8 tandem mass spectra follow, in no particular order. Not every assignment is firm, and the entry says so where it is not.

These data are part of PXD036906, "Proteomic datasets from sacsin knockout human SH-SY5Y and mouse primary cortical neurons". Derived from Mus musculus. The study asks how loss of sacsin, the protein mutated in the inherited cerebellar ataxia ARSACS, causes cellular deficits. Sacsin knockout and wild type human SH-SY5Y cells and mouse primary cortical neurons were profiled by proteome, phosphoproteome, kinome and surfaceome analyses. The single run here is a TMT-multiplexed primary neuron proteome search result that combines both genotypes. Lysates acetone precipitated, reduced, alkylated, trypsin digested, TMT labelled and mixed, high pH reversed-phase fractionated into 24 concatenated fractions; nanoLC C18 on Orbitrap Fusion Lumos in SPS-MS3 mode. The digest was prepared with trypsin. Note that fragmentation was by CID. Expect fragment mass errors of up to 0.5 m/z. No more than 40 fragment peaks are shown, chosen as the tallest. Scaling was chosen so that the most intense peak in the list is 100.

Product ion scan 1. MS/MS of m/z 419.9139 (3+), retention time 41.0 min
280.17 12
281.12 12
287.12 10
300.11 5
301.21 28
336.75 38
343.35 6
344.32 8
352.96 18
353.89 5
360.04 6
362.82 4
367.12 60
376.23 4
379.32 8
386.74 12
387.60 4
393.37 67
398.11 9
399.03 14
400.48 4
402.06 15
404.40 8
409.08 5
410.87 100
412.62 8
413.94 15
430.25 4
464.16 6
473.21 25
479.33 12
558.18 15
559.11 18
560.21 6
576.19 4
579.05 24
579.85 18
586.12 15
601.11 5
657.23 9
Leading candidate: (+229.16)-AYHAILQGR (favoured, 80%); else none of these (outside chance, 20%)
Fragment annotation:
301.21,b1 or b3^2
336.75,b4^2
360.04,y3
393.37,b5^2
398.11,y7^2
413.94,precursor-18^3
464.16,b2
473.21,y4
479.33,y8^2
586.12,y5
601.11,b3
657.23,y6

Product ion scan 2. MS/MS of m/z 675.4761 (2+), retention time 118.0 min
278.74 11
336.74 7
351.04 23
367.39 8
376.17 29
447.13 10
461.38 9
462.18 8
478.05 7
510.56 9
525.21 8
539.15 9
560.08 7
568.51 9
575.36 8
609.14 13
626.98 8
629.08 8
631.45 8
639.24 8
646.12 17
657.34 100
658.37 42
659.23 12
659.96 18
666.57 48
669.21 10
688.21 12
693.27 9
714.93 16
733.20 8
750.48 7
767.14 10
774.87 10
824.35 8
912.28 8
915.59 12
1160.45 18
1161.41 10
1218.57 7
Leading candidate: none found

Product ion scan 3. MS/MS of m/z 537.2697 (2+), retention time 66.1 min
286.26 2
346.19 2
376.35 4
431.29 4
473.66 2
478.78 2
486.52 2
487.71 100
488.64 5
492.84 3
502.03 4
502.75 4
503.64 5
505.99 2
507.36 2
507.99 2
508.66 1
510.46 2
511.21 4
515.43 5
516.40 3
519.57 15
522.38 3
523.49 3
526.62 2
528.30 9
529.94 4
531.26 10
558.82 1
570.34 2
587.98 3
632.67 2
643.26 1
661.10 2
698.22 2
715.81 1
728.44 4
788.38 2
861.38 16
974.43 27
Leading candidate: no peptide assigned

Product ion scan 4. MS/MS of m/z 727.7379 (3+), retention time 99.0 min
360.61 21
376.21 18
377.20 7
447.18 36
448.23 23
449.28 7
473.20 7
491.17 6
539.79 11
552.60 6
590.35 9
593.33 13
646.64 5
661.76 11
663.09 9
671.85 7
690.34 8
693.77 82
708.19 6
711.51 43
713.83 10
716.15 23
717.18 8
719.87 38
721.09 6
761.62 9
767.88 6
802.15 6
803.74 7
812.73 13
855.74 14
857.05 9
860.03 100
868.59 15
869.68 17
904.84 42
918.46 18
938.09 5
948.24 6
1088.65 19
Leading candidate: not identified

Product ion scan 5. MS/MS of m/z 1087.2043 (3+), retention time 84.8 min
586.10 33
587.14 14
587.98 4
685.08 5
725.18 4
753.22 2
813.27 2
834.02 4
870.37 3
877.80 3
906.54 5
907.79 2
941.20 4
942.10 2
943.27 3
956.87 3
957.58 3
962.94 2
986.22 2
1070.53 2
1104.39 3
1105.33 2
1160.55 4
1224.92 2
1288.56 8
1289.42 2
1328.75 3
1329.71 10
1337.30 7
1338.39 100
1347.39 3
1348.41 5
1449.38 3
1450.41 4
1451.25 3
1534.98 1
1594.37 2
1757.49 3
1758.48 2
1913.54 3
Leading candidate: unassigned

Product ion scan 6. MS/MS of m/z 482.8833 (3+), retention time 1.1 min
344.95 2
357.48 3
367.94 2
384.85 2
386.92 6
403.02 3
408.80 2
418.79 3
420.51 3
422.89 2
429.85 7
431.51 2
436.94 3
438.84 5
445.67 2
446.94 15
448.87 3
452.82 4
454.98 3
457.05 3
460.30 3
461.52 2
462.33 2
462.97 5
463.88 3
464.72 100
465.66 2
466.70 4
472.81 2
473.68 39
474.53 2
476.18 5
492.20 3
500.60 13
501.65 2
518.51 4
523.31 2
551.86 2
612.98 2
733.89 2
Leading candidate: no reliable match

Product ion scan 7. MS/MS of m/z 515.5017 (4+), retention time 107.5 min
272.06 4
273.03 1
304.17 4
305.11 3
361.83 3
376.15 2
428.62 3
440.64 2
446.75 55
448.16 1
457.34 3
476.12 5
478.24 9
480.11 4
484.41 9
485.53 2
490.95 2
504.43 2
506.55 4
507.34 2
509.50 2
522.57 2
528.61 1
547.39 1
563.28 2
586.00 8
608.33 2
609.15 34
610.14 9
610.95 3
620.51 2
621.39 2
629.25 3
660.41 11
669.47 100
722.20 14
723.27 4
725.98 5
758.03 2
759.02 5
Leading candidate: no reliable match

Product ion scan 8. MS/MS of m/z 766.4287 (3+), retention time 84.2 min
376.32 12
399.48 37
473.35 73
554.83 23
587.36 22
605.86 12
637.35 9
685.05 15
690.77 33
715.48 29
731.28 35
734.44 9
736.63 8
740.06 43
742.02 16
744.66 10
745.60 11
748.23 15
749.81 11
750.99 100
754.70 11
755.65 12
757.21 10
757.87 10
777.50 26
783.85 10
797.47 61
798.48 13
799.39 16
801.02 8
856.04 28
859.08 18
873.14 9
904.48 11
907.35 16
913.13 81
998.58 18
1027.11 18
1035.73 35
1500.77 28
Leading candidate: not identified